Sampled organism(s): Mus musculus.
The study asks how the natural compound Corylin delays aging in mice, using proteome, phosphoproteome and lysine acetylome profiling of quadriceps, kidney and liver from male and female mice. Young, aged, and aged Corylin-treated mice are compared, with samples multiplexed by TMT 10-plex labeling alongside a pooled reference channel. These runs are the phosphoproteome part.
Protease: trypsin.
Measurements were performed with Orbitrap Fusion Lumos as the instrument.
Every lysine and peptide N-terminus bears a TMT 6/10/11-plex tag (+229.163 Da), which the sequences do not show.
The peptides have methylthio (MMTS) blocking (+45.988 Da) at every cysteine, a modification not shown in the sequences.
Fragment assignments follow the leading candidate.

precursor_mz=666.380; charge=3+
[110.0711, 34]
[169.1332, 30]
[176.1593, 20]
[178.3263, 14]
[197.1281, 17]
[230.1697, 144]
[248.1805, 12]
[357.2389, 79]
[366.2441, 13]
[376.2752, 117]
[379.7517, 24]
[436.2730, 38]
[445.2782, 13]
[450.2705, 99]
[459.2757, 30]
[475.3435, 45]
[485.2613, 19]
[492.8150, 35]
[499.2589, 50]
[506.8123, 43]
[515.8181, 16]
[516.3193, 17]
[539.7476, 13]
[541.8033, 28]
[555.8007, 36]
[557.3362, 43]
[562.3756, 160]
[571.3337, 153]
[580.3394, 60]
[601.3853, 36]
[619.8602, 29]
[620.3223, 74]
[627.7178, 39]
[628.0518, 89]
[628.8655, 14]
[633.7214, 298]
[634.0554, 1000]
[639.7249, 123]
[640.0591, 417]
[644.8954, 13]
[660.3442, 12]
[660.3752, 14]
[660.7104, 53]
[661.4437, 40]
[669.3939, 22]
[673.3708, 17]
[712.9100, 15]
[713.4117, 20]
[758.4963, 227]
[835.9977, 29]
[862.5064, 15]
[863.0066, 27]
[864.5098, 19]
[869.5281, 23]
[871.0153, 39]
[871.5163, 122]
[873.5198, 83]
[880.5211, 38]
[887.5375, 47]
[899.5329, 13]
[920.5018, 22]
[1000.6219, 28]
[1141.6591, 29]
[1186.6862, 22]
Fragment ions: 376.2752 y1 +K | 475.3435 y2 +V | 562.3756 y3 +S | 661.4437 y4 +V | 758.4963 y5 +P | 379.7517 y5++ | 887.5375 y6 +E | 1000.6219 y7 +I | 1186.6862 y9 +GE | 499.2589 b5++ | 555.8007 b6++ +I | 620.3223 b7++ +E | 869.5281 y6-H2O | 357.2389 b3-H3PO4++ | 899.5329 b5-H3PO4 | 450.2705 b5-H3PO4++ | 506.8123 b6-H3PO4++ | 1141.6591 b7-H3PO4 | 571.3337 b7-H3PO4++ | 619.8602 b8-H3PO4++ | 669.3939 b9-H3PO4++ | 712.9100 b10-H3PO4++ | 633.7214 parent-H3PO4+++ | 660.3752 parent-H2O+++ | 660.7104 parent-NH3+++ | 230.1697 whole tag | 713.4117 b10-H3PO4++ 13C
Leading candidate: GKS[+79.9663]GEIEPVSVK
Match probability: 99%
Calculated mass: 1996.1214 Da | Share of listed intensity explained: 42% | Cleavages seen: 8 of 11 | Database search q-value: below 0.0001 | Neutral mass: 1996.118 Da